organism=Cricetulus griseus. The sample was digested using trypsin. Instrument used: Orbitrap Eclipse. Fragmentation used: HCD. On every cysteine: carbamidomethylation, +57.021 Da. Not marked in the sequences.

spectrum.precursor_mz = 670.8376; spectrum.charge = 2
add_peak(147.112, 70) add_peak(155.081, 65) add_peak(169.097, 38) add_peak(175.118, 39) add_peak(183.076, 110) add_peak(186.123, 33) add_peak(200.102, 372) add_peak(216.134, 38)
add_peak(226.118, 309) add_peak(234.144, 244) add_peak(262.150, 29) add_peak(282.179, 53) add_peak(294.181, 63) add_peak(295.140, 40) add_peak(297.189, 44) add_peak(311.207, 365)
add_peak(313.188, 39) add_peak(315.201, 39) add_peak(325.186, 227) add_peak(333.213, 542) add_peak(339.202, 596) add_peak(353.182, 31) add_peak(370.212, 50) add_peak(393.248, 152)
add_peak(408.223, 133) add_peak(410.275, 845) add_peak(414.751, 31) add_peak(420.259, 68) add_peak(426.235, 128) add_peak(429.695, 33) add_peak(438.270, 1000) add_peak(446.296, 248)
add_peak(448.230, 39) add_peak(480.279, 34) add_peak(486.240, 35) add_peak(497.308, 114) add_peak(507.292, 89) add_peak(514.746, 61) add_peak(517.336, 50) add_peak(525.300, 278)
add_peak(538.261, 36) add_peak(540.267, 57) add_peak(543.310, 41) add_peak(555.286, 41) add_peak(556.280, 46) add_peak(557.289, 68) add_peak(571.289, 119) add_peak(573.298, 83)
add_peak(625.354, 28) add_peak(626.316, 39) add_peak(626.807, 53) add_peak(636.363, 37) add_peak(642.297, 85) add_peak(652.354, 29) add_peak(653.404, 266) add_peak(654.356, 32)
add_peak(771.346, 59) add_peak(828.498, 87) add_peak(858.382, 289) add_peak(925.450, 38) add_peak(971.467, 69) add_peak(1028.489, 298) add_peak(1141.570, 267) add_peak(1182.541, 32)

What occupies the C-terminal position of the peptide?
Arginine (R).

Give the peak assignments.
y1	175.118
y2	262.150
y3	448.230
y6	771.346
y7	858.382
y7++	429.695
y8	971.467
y8++	486.240
y9	1028.489
y9++	514.746
y10	1141.570
y10++	571.289
b2	200.102
b3	313.188
b10++	540.267
y11-H2O++	626.316
y11-NH3++	626.807
b2-NH3	183.076
b4-NH3	353.182

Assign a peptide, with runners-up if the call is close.
AQLGISEGHWSR [99%]

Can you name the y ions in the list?
y1, y2, y3, y6, y7, y8, y9 and y10.